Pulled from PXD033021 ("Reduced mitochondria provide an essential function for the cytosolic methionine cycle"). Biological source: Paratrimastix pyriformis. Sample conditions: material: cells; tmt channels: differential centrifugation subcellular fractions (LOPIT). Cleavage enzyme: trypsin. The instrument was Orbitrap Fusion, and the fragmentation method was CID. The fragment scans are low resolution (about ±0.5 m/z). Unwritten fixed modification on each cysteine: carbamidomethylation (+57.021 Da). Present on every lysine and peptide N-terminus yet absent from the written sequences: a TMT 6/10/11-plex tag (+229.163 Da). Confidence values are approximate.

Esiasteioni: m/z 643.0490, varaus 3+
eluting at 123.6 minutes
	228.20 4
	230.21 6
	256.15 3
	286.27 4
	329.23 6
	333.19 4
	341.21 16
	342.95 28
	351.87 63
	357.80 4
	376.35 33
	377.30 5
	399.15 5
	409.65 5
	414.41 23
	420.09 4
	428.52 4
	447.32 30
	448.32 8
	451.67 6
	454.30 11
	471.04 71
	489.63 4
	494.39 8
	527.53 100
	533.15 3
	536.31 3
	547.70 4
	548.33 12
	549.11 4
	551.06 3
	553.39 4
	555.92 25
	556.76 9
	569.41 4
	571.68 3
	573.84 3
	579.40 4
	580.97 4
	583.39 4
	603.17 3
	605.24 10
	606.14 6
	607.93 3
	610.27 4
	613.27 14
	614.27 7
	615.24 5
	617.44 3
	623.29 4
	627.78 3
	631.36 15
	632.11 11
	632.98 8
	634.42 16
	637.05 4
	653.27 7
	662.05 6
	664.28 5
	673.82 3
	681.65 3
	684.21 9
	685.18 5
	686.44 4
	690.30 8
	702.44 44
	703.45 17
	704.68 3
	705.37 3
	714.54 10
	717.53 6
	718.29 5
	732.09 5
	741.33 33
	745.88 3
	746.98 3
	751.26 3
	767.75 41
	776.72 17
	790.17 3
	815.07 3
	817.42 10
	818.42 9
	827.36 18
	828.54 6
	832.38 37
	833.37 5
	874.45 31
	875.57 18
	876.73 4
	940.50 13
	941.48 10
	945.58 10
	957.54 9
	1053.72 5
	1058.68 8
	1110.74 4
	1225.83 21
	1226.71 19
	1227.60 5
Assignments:
y1 +K 376.35
y2 +A 447.32
y3 +T 548.33
y4 +G 605.24
y5 +P 702.44
y5^2 351.87
y6 +D 817.42
y7 +G 874.45
y8^2 +L 494.39
b6 827.36
b6^2 414.41
b7 +L 940.50
b7^2 471.04
b8 +L 1053.72
b8^2 527.53
b9 +G 1110.74
b9^2 555.92
b10 +D 1225.83
b10^2 613.27
b13^2 +PGT 741.33
b14^2 +A 776.72
b14-H2O^2 767.75
y1 M+1 377.30
y2 M+1 448.32
y5 M+1 703.45
b6 M+1 828.54
y7 M+1 875.57
b10 M+1 1226.71
Proposed peptides:
  GDVNVLLLGDPGTAK	almost certain
PTMs: only the fixed ones; Formula: C80[13C]8H149N19[15N]2O26; Error: +3.1 ppm; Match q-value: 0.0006; Protein match: DNA replication licensing factor MCM5 (PAPYR_8296, A0ABQ8UGL9); Measured neutral mass: 1926.125 Da